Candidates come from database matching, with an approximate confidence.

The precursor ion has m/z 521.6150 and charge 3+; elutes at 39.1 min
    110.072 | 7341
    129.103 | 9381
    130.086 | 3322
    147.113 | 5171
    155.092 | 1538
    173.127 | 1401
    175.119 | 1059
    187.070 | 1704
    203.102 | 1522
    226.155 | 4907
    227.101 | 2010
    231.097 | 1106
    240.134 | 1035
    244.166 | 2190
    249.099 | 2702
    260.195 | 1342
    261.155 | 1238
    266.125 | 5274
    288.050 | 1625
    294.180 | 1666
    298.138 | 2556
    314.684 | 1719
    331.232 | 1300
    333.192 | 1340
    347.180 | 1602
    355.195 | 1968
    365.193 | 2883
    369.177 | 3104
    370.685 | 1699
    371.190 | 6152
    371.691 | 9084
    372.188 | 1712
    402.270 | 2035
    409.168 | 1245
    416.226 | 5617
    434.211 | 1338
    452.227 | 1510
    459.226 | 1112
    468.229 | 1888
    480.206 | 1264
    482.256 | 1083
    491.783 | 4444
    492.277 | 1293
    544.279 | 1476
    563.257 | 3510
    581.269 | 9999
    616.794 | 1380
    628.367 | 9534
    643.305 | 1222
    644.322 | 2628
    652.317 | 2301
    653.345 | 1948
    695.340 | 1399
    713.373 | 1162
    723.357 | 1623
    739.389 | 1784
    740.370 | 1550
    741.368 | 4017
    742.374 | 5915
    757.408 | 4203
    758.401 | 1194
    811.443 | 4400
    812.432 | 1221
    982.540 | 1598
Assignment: HQVSEPKEPEAAIK, fairly high
Modified residues: none; Mass error: +8.4 ppm; Backbone bonds with an ion: 11 of 13; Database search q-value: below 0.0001; Organism: Mus musculus; Observed mass: 1561.823 Da; Residues the ladder does not order: P6-K7, P9-E10
Explained peaks:
147.113  y1
260.195  y2
331.232  y3
402.270  y4
628.367  y6
314.684  y6²⁺
757.408  y7
982.540  y9
491.783  y9²⁺
713.373  y13²⁺
266.125  b2
365.193  b3
452.227  b4
581.269  b5
468.229  b8²⁺
616.794  b11²⁺
652.317  b12²⁺
129.103  y1-H2O
130.086  y1-NH3
739.389  y7-H2O
740.370  y7-NH3
249.099  b2-NH3
347.180  b3-H2O
434.211  b4-H2O
563.257  b5-H2O
459.226  b8-H2O²⁺
643.305  b12-H2O²⁺
226.155  int. PK
227.101  int. EP
298.138  int. PEA
355.195  int. EPK
369.177  int. PEAA
482.256  int. PEAAI
110.072  immonium H

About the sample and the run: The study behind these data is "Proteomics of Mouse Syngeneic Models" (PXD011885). The sample was obtained from Mus musculus. Sample details: strain: LLCsr; tumor type: lung cancer; extract: membrane-enriched fraction. The peptides come from proteins digested with trypsin. Instrument = Q Exactive; fragmentation = HCD.